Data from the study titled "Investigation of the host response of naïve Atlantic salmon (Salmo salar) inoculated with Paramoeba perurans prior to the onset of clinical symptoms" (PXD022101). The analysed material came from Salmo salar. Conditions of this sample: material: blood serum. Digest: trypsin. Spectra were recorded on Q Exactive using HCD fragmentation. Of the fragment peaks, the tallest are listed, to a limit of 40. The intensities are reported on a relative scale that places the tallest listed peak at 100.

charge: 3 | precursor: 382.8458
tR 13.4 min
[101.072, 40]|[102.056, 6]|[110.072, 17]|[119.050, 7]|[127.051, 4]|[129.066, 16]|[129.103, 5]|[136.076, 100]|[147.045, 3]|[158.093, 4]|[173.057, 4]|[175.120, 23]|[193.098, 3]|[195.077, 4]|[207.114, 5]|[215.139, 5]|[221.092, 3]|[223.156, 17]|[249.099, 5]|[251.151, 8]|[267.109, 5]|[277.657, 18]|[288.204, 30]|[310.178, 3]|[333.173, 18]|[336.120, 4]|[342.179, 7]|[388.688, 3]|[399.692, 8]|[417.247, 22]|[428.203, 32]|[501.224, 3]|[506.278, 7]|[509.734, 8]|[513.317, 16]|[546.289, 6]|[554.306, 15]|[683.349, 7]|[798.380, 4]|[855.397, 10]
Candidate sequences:
* GAYGDEHELR (confidence 0.90)
Mods: none | Formula: C48H71N15O18 | Matched intensity: 82% | Cleavages seen: 8 of 9 | Protein match: Apolipoprotein B-100 (apoba, A0A1S3SQ44) | Location: 1790-1799 | Species: Salmo salar | Stretches of unproven order: G1-A2
Matched peaks: 101.07 (a2); 102.06 (imm. E); 110.07 (imm. H); 129.07 (b2); 136.08 (imm. Y); 158.09 (y1-NH3); 173.06 (int GD); 175.12 (y1); 193.10 (int YG-CO); 221.09 (int YG); 249.10 (int EH-H2O); 267.11 (int EH); 277.66 (y4^2); 288.20 (y2); 333.17 (y5-H2O^2); 336.12 (int YGD); 342.18 (y5^2); 399.69 (y6^2); 417.25 (y3); 428.20 (y7^2); 501.22 (y8-NH3^2); 509.73 (y8^2); 554.31 (y4); 683.35 (y5); 798.38 (y6); 855.40 (y7)